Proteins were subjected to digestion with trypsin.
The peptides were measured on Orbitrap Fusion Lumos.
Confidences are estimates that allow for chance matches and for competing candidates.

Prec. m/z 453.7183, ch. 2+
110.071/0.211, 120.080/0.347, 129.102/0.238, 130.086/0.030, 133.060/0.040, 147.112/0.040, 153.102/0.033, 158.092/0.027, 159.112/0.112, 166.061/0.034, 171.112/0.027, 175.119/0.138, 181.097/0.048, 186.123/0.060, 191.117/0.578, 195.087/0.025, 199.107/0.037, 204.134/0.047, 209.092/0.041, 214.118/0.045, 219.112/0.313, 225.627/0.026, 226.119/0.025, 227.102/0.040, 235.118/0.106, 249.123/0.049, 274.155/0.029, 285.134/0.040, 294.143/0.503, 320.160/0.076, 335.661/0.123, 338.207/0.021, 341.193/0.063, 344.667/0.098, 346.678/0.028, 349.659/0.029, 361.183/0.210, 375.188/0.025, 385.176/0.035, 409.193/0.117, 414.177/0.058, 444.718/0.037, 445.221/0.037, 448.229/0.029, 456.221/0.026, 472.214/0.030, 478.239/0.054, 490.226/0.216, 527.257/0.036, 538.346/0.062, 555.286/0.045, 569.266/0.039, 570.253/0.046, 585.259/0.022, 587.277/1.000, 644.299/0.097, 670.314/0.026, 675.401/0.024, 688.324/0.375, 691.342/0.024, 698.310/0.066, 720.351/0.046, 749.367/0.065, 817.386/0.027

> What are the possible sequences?
- AFTPEGER	0.99

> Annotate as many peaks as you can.
y1 at 175.119, y3 at 361.183, y4 at 490.226, y5 at 587.277, y5^2+ at 294.143, y6 at 688.324, y6^2+ at 344.667, b2 at 219.112, b3 at 320.160, y1-NH3 at 158.092, y4-H2O at 472.214, y5-H2O at 569.266, y5-NH3 at 570.253, y5-H2O^2+ at 285.134, y6-H2O at 670.314, y6-H2O^2+ at 335.661, y7-H2O at 817.386, y7-H2O^2+ at 409.193, a2 at 191.117, parent-H2O^2+ at 444.718, internal TP-CO at 171.112, internal TP-H2O at 181.097, internal TP at 199.107, internal PE-H2O at 209.092, internal PE at 227.102, internal FT at 249.123, Imm-F at 120.080, parent-H2O^2+ 13C at 445.221

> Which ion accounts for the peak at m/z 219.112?
The ion observed at m/z 219.112 is b2. It represents the first 2 residues (AF), charge 1+.

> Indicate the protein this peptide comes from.
Endoplasmic reticulum chaperone BiP (HSPA5, P11021), residues 67 to 74.